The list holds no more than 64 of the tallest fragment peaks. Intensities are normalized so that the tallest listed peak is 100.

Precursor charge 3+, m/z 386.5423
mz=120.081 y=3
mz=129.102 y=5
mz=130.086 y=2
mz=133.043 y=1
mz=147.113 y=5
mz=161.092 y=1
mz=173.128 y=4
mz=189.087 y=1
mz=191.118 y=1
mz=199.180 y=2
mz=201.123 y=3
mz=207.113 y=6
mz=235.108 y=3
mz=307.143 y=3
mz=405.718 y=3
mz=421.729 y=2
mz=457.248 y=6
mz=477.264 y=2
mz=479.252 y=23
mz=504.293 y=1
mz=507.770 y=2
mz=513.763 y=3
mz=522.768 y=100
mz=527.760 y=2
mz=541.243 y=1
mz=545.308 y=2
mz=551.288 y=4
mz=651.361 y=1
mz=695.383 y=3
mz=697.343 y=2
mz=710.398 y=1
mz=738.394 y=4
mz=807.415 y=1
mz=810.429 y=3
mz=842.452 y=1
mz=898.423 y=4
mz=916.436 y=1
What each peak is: y1 +K = 147.11, y2 +C[Carbamidomethyl] = 307.14, y4 +SF = 541.24, y5 +R = 697.34, y6 +I = 810.43, y6 2+ = 405.72, y7 2+ +F = 479.25, y8 2+ +S = 522.77, b2 +IS = 201.12, y1-H2O = 129.10, y1-NH3 = 130.09, y8-H2O 2+ = 513.76, a2 = 173.13, internal SF-CO = 207.11, internal SF = 235.11, internal SFIR = 504.29, F immonium = 120.08, C(cam) immonium = 133.04
Candidates, best first:
1. ISFIRSFC[Carbamidomethyl]K, 99%
Modifications: carbamidomethylation on C8; Chemical formula: C53H84N14O13S; Calculated monoisotopic mass: 1156.6063 Da; Precursor error: -1.1 ppm; Matched intensity: 81%; Bond coverage: 7 of 8; Measured neutral mass: 1156.605 Da

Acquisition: The sample: run type: standard. How were the ions fragmented? By HCD. The sample consists of synthetic peptides.